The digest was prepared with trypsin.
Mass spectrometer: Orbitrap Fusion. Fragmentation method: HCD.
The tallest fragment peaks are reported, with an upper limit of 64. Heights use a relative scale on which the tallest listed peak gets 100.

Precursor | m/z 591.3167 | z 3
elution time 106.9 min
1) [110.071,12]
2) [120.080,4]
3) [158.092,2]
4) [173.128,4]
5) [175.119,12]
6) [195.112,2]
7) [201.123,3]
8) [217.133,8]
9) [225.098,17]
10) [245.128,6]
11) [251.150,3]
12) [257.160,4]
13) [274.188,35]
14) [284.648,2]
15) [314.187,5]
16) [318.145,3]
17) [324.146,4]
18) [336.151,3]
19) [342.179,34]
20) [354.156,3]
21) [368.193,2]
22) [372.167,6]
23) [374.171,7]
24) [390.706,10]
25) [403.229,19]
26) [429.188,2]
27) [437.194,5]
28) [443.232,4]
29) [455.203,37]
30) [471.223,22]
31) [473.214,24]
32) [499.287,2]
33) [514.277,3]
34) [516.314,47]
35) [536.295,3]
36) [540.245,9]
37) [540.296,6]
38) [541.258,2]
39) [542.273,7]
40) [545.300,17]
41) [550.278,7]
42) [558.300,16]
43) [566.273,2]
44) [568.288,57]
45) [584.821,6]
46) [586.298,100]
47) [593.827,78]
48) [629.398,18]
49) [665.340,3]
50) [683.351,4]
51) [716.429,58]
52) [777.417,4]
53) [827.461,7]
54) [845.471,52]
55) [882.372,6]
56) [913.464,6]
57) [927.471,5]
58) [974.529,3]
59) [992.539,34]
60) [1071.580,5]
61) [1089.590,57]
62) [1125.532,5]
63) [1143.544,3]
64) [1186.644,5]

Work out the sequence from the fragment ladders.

Precursor neutral mass is 1770.928 Da (m/z 591.3167, charge state 3+).

The y ladder begins at 19.018 (water plus a proton) and is read from the C-terminus:
y1 175.119: +156.101 = R
y2 274.188: +99.069 = V
y3 403.229: +129.041 = E
y4 516.314: +113.085 = L/I
y5 629.398: +113.084 = L/I
y6 716.429: +87.031 = S
y7 845.471: +129.042 = E
y8 992.539: +147.068 = F
y9 1089.590: +97.051 = P
y10 1186.644: +97.054 = P
What is left from the last y ion to MH+: 585.29 = residues not identified by this step

b-ion ladder, read starting at the N-terminus, from a single proton (1.007):
b2 225.098: +224.091 = a gap that could be H + S
b3 372.167: +147.069 = F
b4 473.214: +101.047 = T
b5 586.298: +113.084 = L/I
b6 683.351: +97.053 = P
b8 927.471: +244.120 = a gap that could be F + P, or L/I + M
b10 1143.544: +216.073 = a gap that could be D + T, or E + S

What the steps support is (224.091 Da)FTLPPFESLLEVR; they leave the rest open. Read L as L or I.

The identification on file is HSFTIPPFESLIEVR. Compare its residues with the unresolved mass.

Gap 224.091 -> HS (224.091)
Peptide mass: 1770.930 Da (calculated).

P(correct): 0.99
Fragment matches: 110.071 -> imm H, 120.080 -> imm F, 158.092 -> y1-NH3+, 173.128 -> SL-CO internal, 175.119 -> y1+, 195.112 -> PP internal, 201.123 -> SL internal, 217.133 -> PF-CO internal, 225.098 -> b2+, 245.128 -> PF internal, 257.160 -> y2-NH3+, 274.188 -> y2+, 284.648 -> b5-H2O++, 342.179 -> b6++, 354.156 -> b3-H2O+, 372.167 -> b3+, 374.171 -> PFE internal, 390.706 -> b7++, 403.229 -> y3+, 455.203 -> b4-H2O+, 471.223 -> PPFE internal, 473.214 -> b4+, 499.287 -> y4-NH3+, 516.314 -> y4+, 536.295 -> y9-H2O++, 545.300 -> y9++, 558.300 -> a5+, 568.288 -> b5-H2O+, 584.821 -> y10-H2O++, 586.298 -> b5+, 593.827 -> y10++, 629.398 -> y5+, 665.340 -> b6-H2O+, 683.351 -> b6+, 716.429 -> y6+, 827.461 -> y7-H2O+, 845.471 -> y7+, 927.471 -> b8+, 974.529 -> y8-H2O+, 992.539 -> y8+, 1071.580 -> y9-H2O+, 1089.590 -> y9+, 1125.532 -> b10-H2O+, 1143.544 -> b10+, 1186.644 -> y10+